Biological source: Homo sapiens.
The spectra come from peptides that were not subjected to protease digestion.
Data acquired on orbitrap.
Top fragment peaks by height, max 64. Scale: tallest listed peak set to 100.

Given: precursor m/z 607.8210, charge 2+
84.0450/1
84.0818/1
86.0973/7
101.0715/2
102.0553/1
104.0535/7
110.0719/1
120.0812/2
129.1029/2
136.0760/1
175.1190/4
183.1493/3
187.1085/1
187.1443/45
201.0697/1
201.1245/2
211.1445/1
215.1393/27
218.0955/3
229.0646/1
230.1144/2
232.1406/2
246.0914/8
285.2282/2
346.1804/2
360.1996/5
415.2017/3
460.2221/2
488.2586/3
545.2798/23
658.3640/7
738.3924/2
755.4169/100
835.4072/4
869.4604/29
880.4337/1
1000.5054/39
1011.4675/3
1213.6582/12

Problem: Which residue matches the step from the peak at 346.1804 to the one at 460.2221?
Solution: A residue mass of 114.0429, that of asparagine (N), matches the observed gap of 114.0417.

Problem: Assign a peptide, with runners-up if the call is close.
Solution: TIMNPIGQGAGR (99%)

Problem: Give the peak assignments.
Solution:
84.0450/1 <imm. Q-NH3>
84.0818/1 <?>
86.0973/7 <imm. L/I>
101.0715/2 <imm. Q>
102.0553/1 <?>
104.0535/7 <imm. M>
110.0719/1 <?>
120.0812/2 <?>
129.1029/2 <?>
136.0760/1 <?>
175.1190/4 <y1>
183.1493/3 <int. PI-CO>
187.1085/1 <?>
187.1443/45 <a2>
201.0697/1 <?>
201.1245/2 <?>
211.1445/1 <int. PI>
215.1393/27 <b2>
218.0955/3 <int. MN-CO>
229.0646/1 <?>
230.1144/2 <?>
232.1406/2 <y2>
246.0914/8 <int. MN>
285.2282/2 <?>
346.1804/2 <b3>
360.1996/5 <y4>
415.2017/3 <?>
460.2221/2 <b4>
488.2586/3 <y5>
545.2798/23 <y6>
658.3640/7 <y7>
738.3924/2 <y8-NH3>
755.4169/100 <y8>
835.4072/4 <?>
869.4604/29 <y9>
880.4337/1 <?>
1000.5054/39 <y10>
1011.4675/3 <?>
1213.6582/12 <?>

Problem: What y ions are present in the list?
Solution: y1, y2, y4, y5, y6, y7, y8, y9 and y10.

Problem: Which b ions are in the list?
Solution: b2, b3 and b4.

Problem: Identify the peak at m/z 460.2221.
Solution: The peak at m/z 460.2221 is b4: the first 4 residues (TIMN), charge 1+.